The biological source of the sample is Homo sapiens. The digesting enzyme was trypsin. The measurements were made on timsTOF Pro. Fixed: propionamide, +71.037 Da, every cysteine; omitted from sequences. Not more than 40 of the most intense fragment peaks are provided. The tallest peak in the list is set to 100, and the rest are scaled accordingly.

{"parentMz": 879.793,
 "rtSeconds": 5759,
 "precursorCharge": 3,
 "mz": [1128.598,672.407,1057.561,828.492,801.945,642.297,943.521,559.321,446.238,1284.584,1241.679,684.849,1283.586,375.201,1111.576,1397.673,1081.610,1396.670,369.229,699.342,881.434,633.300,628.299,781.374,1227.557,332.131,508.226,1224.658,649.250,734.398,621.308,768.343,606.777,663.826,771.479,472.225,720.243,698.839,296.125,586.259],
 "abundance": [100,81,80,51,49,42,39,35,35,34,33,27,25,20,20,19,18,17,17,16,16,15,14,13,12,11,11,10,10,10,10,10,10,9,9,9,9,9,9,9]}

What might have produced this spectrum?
{"AMEAIGHAGTCLGILANDGVLLAAER": "99%"}

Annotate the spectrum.
332.13 is b3; 375.20 is y3; 446.24 is y4; 559.32 is y5; 633.30 is b13-H2O^2+; 642.30 is b13^2+; 672.41 is y6; 698.84 is b14^2+; 771.48 is y7; 781.37 is b8; 828.49 is y8; 943.52 is y9; 1057.56 is y10; 1111.58 is y11-NH3; 1128.60 is y11; 1224.66 is y12-NH3; 1241.68 is y12; 1283.59 is b13; 1284.58 is b13 M+1; 1396.67 is b14; 1397.67 is b14 M+1